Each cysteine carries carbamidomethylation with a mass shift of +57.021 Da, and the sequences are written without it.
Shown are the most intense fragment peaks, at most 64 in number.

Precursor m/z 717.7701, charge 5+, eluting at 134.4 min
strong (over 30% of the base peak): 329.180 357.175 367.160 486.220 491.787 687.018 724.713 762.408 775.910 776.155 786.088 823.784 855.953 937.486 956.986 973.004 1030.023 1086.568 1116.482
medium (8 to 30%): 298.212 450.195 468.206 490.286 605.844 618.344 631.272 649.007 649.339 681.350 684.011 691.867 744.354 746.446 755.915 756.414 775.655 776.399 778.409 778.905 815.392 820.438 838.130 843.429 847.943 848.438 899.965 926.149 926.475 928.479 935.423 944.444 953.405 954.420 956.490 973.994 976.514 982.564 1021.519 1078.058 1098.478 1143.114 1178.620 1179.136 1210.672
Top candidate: DAGIEPGPDTYLALLNAYAEKGDIDHVKQTLEK
Confidence: 0.99
Next best: -
Modified residues: none
Molecular formula: C159H250N40O54
Intensity explained: 66%
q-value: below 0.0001
Protein match: Leucine-rich PPR motif-containing protein, mitochondrial (LRPPRC, P42704)
Position in protein: 260-292
Protein's organism: Homo sapiens
Observed mass: 3583.814 Da
Order taken from the database: D1-I4, P6-Y11, G22-D23, I24-D25, H26-V27, T30-K33
Labelled peaks: 298.212: internal-LAL, 329.180: a4, 357.175: b4, 367.160: internal-PGPD, 468.206: b5-H2O, 486.220: b5, 490.286: y4, 491.787: y8++, 605.844: y10++, 618.344: y5, 631.272: internal-PGPDTY, 649.007: y17+++, 649.339: y17+++ M+1, 687.018: y18+++, 691.867: y12++, 724.713: y19+++, 746.446: y6, 755.915: y13++, 756.414: y13++ M+1, 762.408: y20+++, 786.088: y21+++, 820.438: y14++, 823.784: y22+++, 855.953: y15++, 928.479: y16-H2O++, 937.486: y16++, 973.004: y17++, 982.564: y8, 1021.519: y18-NH3++, 1030.023: y18++, 1078.058: y19-NH3++, 1086.568: y19++, 1098.478: b11-H2O, 1116.482: b11, 1143.114: y20++, 1178.620: y21++, 1210.672: y10

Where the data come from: The study's record names Homo sapiens and Mus musculus. Digest: trypsin. Which instrument? Q Exactive.